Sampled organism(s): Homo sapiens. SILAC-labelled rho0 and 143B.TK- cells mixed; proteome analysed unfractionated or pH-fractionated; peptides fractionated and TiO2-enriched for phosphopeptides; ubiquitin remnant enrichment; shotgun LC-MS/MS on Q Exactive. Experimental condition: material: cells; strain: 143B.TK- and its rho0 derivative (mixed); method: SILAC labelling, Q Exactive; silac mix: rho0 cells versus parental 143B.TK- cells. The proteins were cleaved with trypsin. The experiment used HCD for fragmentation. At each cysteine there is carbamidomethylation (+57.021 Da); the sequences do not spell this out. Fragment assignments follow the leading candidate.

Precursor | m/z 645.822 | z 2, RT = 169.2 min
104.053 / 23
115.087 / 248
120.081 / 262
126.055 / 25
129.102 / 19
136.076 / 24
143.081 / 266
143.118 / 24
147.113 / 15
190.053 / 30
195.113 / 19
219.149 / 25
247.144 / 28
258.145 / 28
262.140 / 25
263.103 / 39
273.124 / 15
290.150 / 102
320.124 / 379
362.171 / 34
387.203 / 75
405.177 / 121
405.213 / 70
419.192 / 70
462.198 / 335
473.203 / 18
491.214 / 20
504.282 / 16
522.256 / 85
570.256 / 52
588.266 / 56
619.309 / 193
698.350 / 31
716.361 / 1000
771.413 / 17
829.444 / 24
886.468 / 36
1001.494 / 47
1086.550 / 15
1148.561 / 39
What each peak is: y1 +K (147.113); y2 +D (262.140); y4 +PY (522.256); y5 +P (619.309); y6 +P (716.361); y7 +I (829.444); y8 +G (886.468); y9 +D (1001.494); y10 +F (1148.561); b1 +(+43.01)-V (143.081); b2 +F (290.150); b3 +D (405.177); b4 +G (462.198); y1-H2O (129.102); y6-H2O (698.350); a1 (115.087); PP internal (195.113); FD internal (263.103); FDG internal (320.124); PPYD internal (473.203); PPPYD internal (570.256); F immonium (120.081); Y immonium (136.076)
Putative peptide: (+43.01)-VFDGIPPPYDK
Estimated confidence: 99%
PTMs: carbamylation on the N-terminus | Molecular formula: C61H87N13O18 | Explained intensity: 86% | Backbone bonds with an ion: 9 of 10 | Measured neutral mass: 1289.629 Da | Residues the ladder does not order: P8-Y9